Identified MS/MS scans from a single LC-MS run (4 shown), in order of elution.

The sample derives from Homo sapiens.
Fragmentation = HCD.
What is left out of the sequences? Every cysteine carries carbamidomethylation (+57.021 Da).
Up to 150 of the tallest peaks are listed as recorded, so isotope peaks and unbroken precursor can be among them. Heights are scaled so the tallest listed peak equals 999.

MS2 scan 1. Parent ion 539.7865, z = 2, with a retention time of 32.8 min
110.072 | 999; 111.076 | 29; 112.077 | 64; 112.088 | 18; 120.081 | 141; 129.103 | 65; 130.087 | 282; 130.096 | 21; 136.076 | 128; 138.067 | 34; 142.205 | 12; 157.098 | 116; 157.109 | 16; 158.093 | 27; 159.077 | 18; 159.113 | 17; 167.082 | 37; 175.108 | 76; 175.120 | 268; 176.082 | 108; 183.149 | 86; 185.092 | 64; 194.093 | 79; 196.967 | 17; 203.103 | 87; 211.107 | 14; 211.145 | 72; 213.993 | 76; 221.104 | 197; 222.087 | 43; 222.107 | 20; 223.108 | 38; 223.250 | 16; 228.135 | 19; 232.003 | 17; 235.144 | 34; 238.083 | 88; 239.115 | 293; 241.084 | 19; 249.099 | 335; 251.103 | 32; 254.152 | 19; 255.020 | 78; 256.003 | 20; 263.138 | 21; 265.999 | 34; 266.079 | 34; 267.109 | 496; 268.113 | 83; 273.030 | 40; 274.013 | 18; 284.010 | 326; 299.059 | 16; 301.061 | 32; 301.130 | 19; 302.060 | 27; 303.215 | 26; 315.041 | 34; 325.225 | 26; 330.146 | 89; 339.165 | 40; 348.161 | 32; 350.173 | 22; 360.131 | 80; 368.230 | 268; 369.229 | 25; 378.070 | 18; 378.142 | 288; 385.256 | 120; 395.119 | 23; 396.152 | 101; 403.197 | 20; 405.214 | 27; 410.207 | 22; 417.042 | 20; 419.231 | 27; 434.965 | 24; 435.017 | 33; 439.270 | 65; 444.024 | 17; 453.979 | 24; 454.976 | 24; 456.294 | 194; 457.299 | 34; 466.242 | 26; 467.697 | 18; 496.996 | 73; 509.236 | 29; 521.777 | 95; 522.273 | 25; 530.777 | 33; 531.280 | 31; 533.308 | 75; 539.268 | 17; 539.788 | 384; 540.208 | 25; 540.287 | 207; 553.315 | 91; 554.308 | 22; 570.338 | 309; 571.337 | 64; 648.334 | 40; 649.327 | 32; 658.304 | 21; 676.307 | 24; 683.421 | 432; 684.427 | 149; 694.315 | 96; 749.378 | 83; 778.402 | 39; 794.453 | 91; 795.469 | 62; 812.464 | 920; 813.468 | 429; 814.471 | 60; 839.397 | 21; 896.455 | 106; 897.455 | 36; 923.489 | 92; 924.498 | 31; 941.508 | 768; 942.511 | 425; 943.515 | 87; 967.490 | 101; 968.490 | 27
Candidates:
1) HEELNAPIR - 0.99
Modifications: none; Intensity explained: 67%; Source protein: Splicing factor C9orf78 (C9orf78, Q9NZ63)
What each peak is:
immonium H 110.072
immonium H iso1 111.076
immonium R-NH3 112.088
y1-H2O 157.109
y1-NH3 158.093
y1 175.120
PI-CO internal 183.149
PI internal 211.145
LN internal 228.135
a2 239.115
b2-H2O 249.099
b2 267.109
b2 iso1 268.113
y3-NH3 368.230
b3-H2O 378.142
y3 385.256
b3 396.152
y4-NH3 439.270
y4 456.294
y4 iso1 457.299
b4 509.236
parent-H2O^2 530.777
parent-H2O^2 iso1 531.280
parent^2 539.788
parent^2 iso1 540.287
y5-NH3 553.315
y5 570.338
y5 iso1 571.337
b6-H2O 676.307
y6 683.421
y6 iso1 684.427
b6 694.315
y7-H2O 794.453
y7 812.464
y7 iso1 813.468
y7 iso2 814.471
y8-H2O 923.489
y8-H2O iso1 924.498
y8 941.508
y8 iso1 942.511
y8 iso2 943.515

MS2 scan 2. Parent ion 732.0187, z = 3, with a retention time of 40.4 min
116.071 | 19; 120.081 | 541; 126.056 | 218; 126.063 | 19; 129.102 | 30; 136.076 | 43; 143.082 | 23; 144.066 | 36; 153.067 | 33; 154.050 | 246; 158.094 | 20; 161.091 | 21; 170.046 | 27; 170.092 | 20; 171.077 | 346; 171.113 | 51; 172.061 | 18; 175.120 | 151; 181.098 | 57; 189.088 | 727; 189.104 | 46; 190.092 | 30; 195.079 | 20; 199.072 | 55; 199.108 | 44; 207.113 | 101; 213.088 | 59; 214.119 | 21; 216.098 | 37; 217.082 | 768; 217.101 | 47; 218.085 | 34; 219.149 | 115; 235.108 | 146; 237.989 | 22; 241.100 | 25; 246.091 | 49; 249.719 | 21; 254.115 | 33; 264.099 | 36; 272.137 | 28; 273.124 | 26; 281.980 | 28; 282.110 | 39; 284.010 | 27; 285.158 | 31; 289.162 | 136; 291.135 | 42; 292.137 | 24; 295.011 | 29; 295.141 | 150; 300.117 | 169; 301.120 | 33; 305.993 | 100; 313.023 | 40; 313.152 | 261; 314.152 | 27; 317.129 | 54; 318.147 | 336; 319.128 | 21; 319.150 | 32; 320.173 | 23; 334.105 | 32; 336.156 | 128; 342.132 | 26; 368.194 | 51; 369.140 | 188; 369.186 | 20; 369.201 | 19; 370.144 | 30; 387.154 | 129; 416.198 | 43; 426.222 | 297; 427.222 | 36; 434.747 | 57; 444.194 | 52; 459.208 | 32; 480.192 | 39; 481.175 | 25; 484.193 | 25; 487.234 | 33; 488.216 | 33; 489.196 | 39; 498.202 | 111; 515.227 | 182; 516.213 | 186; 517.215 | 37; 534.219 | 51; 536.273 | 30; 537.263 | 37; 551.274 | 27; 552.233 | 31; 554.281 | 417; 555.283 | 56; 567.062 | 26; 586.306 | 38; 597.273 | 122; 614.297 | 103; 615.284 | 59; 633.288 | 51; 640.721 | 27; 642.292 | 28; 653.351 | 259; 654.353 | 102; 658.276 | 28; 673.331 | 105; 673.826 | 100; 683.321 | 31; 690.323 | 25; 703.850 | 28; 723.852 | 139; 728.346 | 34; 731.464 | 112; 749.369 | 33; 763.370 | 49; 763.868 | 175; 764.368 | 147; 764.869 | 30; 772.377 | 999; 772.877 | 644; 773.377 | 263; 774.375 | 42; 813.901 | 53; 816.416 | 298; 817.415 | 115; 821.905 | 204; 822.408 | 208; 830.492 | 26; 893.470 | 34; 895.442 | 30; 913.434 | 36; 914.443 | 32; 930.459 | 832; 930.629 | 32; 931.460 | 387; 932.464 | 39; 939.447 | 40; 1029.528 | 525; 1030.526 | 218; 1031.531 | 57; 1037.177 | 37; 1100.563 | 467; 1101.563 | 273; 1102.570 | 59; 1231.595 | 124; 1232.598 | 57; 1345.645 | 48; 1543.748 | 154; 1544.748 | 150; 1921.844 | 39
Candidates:
1) SETSFVPTNMAVNYVQHNR - 0.99
Modifications: none; Intensity explained: 77%; Source protein: Splicing factor C9orf78 (C9orf78, Q9NZ63)
What each peak is:
immonium F 120.081
immonium Y 136.076
y1-NH3 158.094
AV internal 171.113
y1 175.120
PT-H2O internal 181.098
a2 189.088
a2 iso1 190.092
b2-H2O 199.072
PT internal 199.108
SF-CO internal 207.113
VN internal 214.119
TN internal 216.098
b2 217.082
b2 iso1 218.085
SF internal 235.108
NM internal 246.091
y2-NH3 272.137
AVN internal 285.158
y2 289.162
PTN-H2O internal 295.141
b3-H2O 300.117
b3-H2O iso1 301.120
PTN internal 313.152
PTN internal iso1 314.152
NMA internal 317.129
TSF-H2O internal 318.147
TSF-H2O internal iso1 319.150
TSF internal 336.156
b4-H2O 387.154
NMAV internal 416.198
y3 426.222
y3 iso1 427.222
PTNM internal 444.194
PTNMA internal 515.227
b5-H2O 534.219
y4-H2O 536.273
b5 552.233
y4 554.281
y4 iso1 555.283
PTNMAV internal 614.297
b6-H2O 633.288
y5 653.351
y5 iso1 654.353
y11^2 673.331
y12^2 723.852
y13-H2O^2 763.370
y13-NH3^2 763.868
y13-NH3^2 iso1 764.368
y13-NH3^2 iso2 764.869
y13^2 772.377
y13^2 iso1 772.877
y13^2 iso2 773.377
y6 816.416
y6 iso1 817.415
y14^2 821.905
y14^2 iso1 822.408
y15^2 895.442
y7-NH3 913.434
y7-NH3 iso1 914.443
y7 930.459
y7 iso1 931.460
y7 iso2 932.464
y8 1029.528
y8 iso1 1030.526
y8 iso2 1031.531
y9 1100.563
y9 iso1 1101.563
y9 iso2 1102.570
y10 1231.595
y10 iso1 1232.598
y11 1345.645
y13 1543.748
y13 iso1 1544.748

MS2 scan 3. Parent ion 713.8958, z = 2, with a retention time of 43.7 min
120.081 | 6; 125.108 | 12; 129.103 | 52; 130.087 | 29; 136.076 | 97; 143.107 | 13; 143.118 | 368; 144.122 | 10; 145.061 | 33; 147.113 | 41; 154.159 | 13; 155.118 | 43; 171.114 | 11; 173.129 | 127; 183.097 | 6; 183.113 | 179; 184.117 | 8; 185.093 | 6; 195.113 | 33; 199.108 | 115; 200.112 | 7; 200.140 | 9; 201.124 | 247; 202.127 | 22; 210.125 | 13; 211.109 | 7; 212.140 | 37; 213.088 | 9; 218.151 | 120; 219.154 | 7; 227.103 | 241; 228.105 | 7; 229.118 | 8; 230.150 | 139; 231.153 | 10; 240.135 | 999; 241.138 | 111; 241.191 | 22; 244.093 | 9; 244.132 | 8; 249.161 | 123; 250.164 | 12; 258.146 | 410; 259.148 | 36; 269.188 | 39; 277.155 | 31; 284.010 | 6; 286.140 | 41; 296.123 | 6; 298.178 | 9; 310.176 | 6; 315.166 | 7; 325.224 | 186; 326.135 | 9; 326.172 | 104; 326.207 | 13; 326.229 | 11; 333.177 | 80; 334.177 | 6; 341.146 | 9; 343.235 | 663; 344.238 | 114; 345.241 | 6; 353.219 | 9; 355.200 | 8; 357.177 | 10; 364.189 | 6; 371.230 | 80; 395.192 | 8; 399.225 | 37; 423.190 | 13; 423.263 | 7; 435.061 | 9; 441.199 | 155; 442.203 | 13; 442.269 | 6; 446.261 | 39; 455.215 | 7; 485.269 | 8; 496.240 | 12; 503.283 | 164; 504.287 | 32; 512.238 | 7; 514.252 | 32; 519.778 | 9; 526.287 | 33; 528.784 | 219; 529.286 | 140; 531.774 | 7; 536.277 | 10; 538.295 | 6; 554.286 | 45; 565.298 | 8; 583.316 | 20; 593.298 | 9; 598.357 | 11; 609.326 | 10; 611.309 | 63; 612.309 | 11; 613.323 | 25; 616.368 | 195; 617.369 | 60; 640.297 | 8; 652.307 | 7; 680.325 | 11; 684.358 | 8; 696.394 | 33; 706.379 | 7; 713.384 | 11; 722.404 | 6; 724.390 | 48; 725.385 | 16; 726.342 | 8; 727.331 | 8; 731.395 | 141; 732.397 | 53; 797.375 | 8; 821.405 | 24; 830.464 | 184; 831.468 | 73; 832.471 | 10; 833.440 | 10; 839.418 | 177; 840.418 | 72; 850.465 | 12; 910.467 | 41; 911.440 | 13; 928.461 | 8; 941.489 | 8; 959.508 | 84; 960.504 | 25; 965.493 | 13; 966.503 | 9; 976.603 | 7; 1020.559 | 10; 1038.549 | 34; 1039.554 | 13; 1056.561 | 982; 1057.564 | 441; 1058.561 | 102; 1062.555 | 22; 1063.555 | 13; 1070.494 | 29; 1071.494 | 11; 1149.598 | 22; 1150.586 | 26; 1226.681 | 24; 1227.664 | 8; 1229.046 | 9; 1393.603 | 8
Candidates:
1) LSGIPEVDLGIDAK - 0.99
Modifications: none; Intensity explained: 82%; Source protein: Splicing factor C9orf78 (C9orf78, Q9NZ63)
What each peak is:
y1-H2O 129.103
y1-NH3 130.087
GI-CO internal 143.118
GI-CO internal iso1 144.122
SG internal 145.061
y1 147.113
GI internal 171.114
a2 173.129
b2-H2O 183.113
b2-H2O iso1 184.117
PE-CO internal 199.108
PE-CO internal iso1 200.112
y2-H2O 200.140
b2 201.124
b2 iso1 202.127
EV-H2O internal 211.109
y2 218.151
y2 iso1 219.154
PE internal 227.103
PE internal iso1 228.105
EV internal 229.118
a3 230.150
a3 iso1 231.153
b3-H2O 240.135
b3-H2O iso1 241.138
b3 258.146
b3 iso1 259.148
DLG internal 286.140
y3-H2O 315.166
PEV internal 326.172
y3 333.177
y3 iso1 334.177
a4 343.235
a4 iso1 344.238
a4 iso2 345.241
b4-H2O 353.219
SGIP internal 355.200
GIDA internal 357.177
b4 371.230
DLGI internal 399.225
PEVD internal 441.199
PEVD internal iso1 442.203
y4 446.261
y5-H2O 485.269
y5 503.283
y5 iso1 504.287
y10-H2O^2 519.778
y10^2 528.784
y10^2 iso1 529.286
PEVDL internal 554.286
y6-H2O 598.357
PEVDLG internal 611.309
PEVDLG internal iso1 612.309
y6 616.368
y6 iso1 617.369
b7 696.394
y7 731.395
y7 iso1 732.397
y8 830.464
y8 iso1 831.468
y8 iso2 832.471
y9-H2O 941.489
y9 959.508
y9 iso1 960.504
y10-H2O 1038.549
y10-H2O iso1 1039.554
y10 1056.561
y10 iso1 1057.564
y10 iso2 1058.561

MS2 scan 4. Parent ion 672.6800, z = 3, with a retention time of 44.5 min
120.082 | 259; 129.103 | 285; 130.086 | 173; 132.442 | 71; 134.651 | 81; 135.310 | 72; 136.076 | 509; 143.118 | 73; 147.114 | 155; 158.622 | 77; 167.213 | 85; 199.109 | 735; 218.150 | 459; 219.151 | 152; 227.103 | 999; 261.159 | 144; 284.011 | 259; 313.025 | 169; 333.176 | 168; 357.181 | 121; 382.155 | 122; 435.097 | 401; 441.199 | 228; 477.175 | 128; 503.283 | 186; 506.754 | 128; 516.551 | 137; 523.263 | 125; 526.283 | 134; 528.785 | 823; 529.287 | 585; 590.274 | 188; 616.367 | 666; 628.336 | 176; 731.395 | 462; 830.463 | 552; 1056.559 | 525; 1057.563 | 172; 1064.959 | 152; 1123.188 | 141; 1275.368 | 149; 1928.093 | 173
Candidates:
1) LSNQM[Oxidation]LSGIPEVDLGIDAK - 0.90
Modifications: oxidation on M5; Intensity explained: 50%; Source protein: Splicing factor C9orf78 (C9orf78, Q9NZ63)
What each peak is:
y1-H2O 129.103
y1-NH3 130.086
y1 147.114
y2 218.150
y2 iso1 219.151
y3 333.176
PEVD internal 441.199
SNQM[Oxidation] internal 477.175
y5 503.283
y10^2 528.785
y10^2 iso1 529.287
y6 616.367
y7 731.395
y8 830.463
y10 1056.559
y10 iso1 1057.563